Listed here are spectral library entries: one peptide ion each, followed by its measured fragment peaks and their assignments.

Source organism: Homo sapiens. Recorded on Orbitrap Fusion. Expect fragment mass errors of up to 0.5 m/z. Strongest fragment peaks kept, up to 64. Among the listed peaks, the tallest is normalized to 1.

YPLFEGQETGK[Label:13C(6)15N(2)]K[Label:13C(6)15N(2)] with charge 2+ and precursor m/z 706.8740
129.07[0.077]  130.10[0.074]  136.08[0.546]  137.08[0.567](y1-H2O)  147.05[0.068]
155.10[0.141](y1)  173.09[0.105]  175.09[0.073]  183.18[0.486]  184.15[0.078]
185.09[0.078]  194.12[0.110]  201.06[0.085]  211.13[0.369]  212.12[0.104]
233.13[0.442](a2)  234.13[0.117]  261.09[0.507](b2)  262.06[0.070]  277.08[0.076]
291.22[0.082](y2)  295.14[0.070]  348.22[0.131](y3)  356.06[0.069](b3-H2O)  358.13[0.180]
374.15[0.145](b3)  449.29[0.266](y4)  487.27[0.114]  488.22[0.065]  493.29[0.119](a4)
520.34[0.081](y9^2)  521.29[0.081](b4)  565.33[0.066]  576.59[0.064]  577.23[0.061](y10^2)
578.34[0.119](y5)  616.38[0.058](y11-H2O^2)  625.47[0.728](y11^2)  626.32[0.133]  689.33[0.106](b6-H2O or y6-NH3)
698.37[0.103]  745.48[0.061](y7-H2O)  763.39[0.480](y7)  764.29[0.170](y7 isotope)  777.32[0.062]
874.35[0.094](y8-H2O)  885.41[0.063]  892.44[0.519](y8)  893.40[0.211](y8 isotope)  894.40[0.062]
898.47[0.060]  903.34[0.074]  1021.34[0.082]  1022.43[0.058]  1039.47[1.000](y9)
1040.46[0.599](y9 isotope)  1041.45[0.179]  1113.50[0.067]  1134.47[0.110]  1135.46[0.127]
1152.53[0.579](y10)  1153.50[0.375](y10 isotope)  1154.52[0.148]  1249.56[0.110](y11)
Estimated confidence: secure, 99%

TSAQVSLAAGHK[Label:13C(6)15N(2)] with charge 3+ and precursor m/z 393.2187
110.22[0.558](Imm-H)  116.12[0.083]  129.09[0.196]  130.10[0.059]  131.13[0.055]
137.11[0.152](y1-H2O)  138.09[0.073]  141.13[0.110]  143.13[0.053]  147.10[0.198]
155.14[0.112](y1)  156.10[0.166]  157.05[0.135]  159.04[0.099]  161.11[0.119](a2)
167.07[0.082]  169.09[0.058]  171.11[0.112](b2-H2O)  173.14[0.066]  175.08[0.095](y3^2)
181.13[0.071]  183.13[0.192]  184.09[0.068]  189.13[0.173](b2)  195.10[0.129]
199.11[0.073]  200.14[0.173]  201.15[1.000]  202.13[0.130]  209.10[0.234]
210.20[0.053]  211.18[0.049]  217.07[0.052]  226.13[0.172]  227.09[0.091]
229.12[0.069]  237.11[0.069]  242.11[0.058](b3-H2O)  244.16[0.148]  266.12[0.079]
274.19[0.076](y2-H2O)  280.14[0.074]  287.14[0.059]  292.19[0.120](y2)  298.10[0.054]
309.12[0.093]  314.14[0.062]  334.22[0.115]  336.06[0.135]  337.09[0.080]
345.18[0.051]  349.18[0.107](y3)  355.17[0.061]  363.22[0.271]  364.12[0.056]
388.26[0.090](b4)  405.23[0.065]  420.28[0.123](y4)  491.24[0.172](y5)  559.30[0.271]
560.30[0.061]  604.32[0.053](y6)  691.37[0.099](y7)  775.40[0.056]
Estimated confidence: secure, 99%

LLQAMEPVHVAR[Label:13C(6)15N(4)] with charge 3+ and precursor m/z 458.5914
120.21[0.444]  127.08[0.147]  129.13[0.159]  130.07[0.140]  137.13[0.237]
147.05[0.160]  155.05[0.291]  159.10[0.395]  169.12[0.195]  172.10[0.159]
175.09[0.282]  182.05[0.150]  183.07[0.141]  185.11[0.249](y1)  187.12[0.349]
193.09[0.234]  197.14[0.176]  199.14[0.599](a2)  200.11[0.197]  208.08[0.148]
225.10[0.917]  227.12[0.164](b2)  233.14[0.137]  235.07[0.163]  242.18[0.156]
243.17[0.137]  246.43[0.264]  251.09[0.170]  269.05[0.477]  278.12[0.308]
286.18[0.139]  294.08[0.356]  312.14[0.380]  313.18[0.162]  314.15[0.145]
334.16[0.300]  344.81[0.380](y6^2)  352.14[0.609]  353.12[0.158]  355.21[0.291](y3 or b3)
382.16[0.151]  383.17[0.161](b7-H2O^2 or y10^3)  393.19[0.389]  400.29[0.304]  411.19[0.294]
415.16[0.625]  416.13[0.161]  417.17[0.175]  451.00[0.333]  492.27[0.403](y4)
499.35[0.220]  528.31[0.188]  530.24[0.154]  558.22[0.180]  565.51[0.195]
591.30[0.163](y5)  627.25[0.268]  629.33[0.449]  630.31[0.188]  688.40[1.000](y6)
689.38[0.287](y6 isotope)  817.40[0.299](y7)  900.48[0.145]  948.41[0.220](y8)
Estimated confidence: secure, 98%